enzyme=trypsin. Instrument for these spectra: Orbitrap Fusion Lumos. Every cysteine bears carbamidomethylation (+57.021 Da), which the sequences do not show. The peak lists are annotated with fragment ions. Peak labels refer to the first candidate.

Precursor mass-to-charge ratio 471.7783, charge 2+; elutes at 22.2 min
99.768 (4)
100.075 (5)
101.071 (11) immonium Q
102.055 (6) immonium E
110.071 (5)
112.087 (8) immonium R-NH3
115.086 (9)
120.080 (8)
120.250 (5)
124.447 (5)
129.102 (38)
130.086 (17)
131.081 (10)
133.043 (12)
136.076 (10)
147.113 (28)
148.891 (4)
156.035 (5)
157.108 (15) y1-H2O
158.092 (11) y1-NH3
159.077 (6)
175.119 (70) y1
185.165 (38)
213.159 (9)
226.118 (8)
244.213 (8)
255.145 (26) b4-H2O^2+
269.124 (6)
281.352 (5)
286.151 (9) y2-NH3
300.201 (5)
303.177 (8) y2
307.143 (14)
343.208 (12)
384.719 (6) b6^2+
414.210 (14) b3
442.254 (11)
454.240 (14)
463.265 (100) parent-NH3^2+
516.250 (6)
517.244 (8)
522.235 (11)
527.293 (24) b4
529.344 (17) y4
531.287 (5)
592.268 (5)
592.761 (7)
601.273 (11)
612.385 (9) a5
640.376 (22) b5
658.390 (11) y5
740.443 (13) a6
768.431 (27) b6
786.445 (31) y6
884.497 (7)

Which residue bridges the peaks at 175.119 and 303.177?
The separation is 128.058, consistent with glutamine (Q) at residue mass 128.059.

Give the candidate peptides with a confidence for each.
- RQEIIQR (0.99)

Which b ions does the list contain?
b3, b4, b5 and b6.